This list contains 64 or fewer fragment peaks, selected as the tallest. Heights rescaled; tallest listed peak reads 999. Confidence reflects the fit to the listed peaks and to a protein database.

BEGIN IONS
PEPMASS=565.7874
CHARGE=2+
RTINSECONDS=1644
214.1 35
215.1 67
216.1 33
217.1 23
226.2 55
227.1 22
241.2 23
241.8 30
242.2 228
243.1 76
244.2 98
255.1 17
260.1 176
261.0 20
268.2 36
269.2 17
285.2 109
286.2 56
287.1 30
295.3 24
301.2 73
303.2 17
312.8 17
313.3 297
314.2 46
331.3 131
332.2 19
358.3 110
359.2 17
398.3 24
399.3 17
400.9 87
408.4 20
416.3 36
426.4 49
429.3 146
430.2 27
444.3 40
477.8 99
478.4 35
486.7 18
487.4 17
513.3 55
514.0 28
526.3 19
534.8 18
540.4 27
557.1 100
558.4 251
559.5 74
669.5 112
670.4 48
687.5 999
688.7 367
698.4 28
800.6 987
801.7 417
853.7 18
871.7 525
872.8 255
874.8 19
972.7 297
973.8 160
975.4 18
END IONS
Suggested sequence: SATAIEEAGGPK (confidence 99%)
Mods: none; Bond coverage: 9 of 11; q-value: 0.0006; Observed mass: 1129.560 Da; Peptide ends: one end was not made by the enzyme; Order taken from the database: S1-A2, P11-K12
Peak labels:
mz,ion
687.5,y7
800.6,y8
871.7,y9
801.7,y8 isotope
313.3,b4-H2O
972.7,y10
872.8,y9 isotope
558.4,y6
242.2,b3-H2O
260.1,b3
973.8,y10 isotope
429.3,y5
331.3,b4
669.5,y7-H2O
358.3,y4
557.1,parent-H2O²⁺
477.8,y10-H2O²⁺
244.2,y2
400.9,y8²⁺
559.5,y6 isotope
301.2,y3
426.4,b5-H2O
444.3,b5
416.3,a5
540.4,y6-H2O
430.2,y5 isotope
359.2,y4 isotope

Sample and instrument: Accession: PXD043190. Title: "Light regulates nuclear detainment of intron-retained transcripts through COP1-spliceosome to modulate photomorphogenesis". The analysed material came from Arabidopsis thaliana. Proteins were digested with trypsin. How were the spectra acquired? On Orbitrap Fusion, using HCD. Low-resolution MS/MS; allow 0.5 m/z on fragment masses.